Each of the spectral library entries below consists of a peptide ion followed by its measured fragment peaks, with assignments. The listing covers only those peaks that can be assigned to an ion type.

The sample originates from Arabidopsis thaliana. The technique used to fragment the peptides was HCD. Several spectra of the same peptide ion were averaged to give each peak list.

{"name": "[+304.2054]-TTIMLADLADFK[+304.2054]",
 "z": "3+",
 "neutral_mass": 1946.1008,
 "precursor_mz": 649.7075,
 "ions": [[104.0525,35,"Imm-M"],[157.1333,11,"internal LA-CO"],[185.1276,14,"internal LA"],[201.1228,25,"internal DL-CO"],[217.1366,21,"internal IM-CO"],[229.1177,9,"internal DL"],[245.1325,10,"internal IM"],[300.1547,22,"internal LAD"],[406.2562,20,"b1"],[451.3139,39,"y1"],[489.2928,41,"b2-H2O"],[507.3039,58,"b2"],[592.3921,21,"a3"],[598.3815,22,"y2"],[602.3772,31,"b3-H2O"],[620.3881,100,"b3"],[713.4087,13,"y3"],[723.4365,9,"a4"],[751.4279,78,"b4"],[864.5118,14,"b5"],[1050.5775,19,"b7"]]}
Certainty: very high

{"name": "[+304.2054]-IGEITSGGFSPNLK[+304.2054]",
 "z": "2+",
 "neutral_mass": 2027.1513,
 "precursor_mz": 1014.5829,
 "ions": [[212.1027,25,"internal PN"],[305.2097,27,"intact tag"],[418.2932,81,"b1"],[451.3154,39,"y1"],[475.3162,34,"b2"],[576.3626,24,"a3"],[604.3575,100,"b3"],[605.3694,15,"b3 13C"],[717.4389,36,"b4"],[775.4947,24,"y4"],[1019.5562,14,"b8"]]}
Certainty: very high